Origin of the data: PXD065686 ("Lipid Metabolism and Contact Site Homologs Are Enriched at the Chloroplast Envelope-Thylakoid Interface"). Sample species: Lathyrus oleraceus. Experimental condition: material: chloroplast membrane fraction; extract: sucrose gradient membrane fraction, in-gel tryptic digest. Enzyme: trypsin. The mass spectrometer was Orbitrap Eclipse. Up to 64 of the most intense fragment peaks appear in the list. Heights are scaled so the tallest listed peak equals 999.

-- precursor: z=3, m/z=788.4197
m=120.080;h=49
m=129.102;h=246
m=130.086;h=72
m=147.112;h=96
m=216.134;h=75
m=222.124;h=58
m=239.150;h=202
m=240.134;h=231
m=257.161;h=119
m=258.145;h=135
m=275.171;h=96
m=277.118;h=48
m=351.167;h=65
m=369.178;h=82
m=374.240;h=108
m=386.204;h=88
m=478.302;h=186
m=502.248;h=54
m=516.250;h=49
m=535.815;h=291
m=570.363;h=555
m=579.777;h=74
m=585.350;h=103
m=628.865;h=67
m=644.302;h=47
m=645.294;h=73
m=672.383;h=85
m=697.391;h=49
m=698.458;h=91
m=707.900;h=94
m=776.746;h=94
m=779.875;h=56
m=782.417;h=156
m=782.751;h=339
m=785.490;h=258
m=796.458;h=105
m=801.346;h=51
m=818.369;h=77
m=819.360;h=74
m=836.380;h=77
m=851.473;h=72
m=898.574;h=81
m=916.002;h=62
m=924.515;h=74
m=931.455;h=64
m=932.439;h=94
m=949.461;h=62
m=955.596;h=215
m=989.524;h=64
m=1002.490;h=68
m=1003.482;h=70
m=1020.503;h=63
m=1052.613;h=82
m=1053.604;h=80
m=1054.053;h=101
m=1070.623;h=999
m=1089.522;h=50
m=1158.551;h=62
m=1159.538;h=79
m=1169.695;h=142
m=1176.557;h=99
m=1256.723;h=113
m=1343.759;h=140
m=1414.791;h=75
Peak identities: 147.112: y1, 275.171: y2, 374.240: y3, 570.363: y5, 698.458: y6, 785.490: y7, 898.574: y8, 955.596: y9, 478.302: y9(2+), 1070.623: y10, 535.815: y10(2+), 1169.695: y11, 585.350: y11(2+), 1256.723: y12, 628.865: y12(2+), 1343.759: y13, 672.383: y13(2+), 1414.791: y14, 707.900: y14(2+), 851.473: y17(2+), 916.002: y18(2+), 989.524: y19(2+), 1054.053: y20(2+), 257.161: b2, 386.204: b3, 836.380: b7, 949.461: b8, 1020.503: b9, 129.102: y1-H2O, 130.086: y1-NH3, 258.145: y2-NH3, 1052.613: y10-H2O, 1053.604: y10-NH3, 239.150: b2-H2O, 240.134: b2-NH3, 120.080: b2-H2O(2+), 369.178: b3-NH3, 516.250: b4-NH3, 644.302: b5-H2O, 645.294: b5-NH3, 818.369: b7-H2O, 819.360: b7-NH3, 931.455: b8-H2O, 932.439: b8-NH3, 1002.490: b9-H2O, 1003.482: b9-NH3, 1089.522: b10-H2O, 1176.557: b11-H2O, 782.417: p-H2O(3+), 782.751: p-NH3(3+), 216.134: int SK, 277.118: int EF
ID: QKEFESSLASSVN(+0.98)GLSKPVVQK
Conf.: near certain
Elemental formula: C103H171N27O36; Calculated mass: 2362.2380 Da; Error: -0.3 ppm; Explained intensity: 90%; Bond coverage: 18 of 21; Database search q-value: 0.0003; Observed mass: 2362.237 Da; Order not shown by the fragments: Q1-K2, P18-V19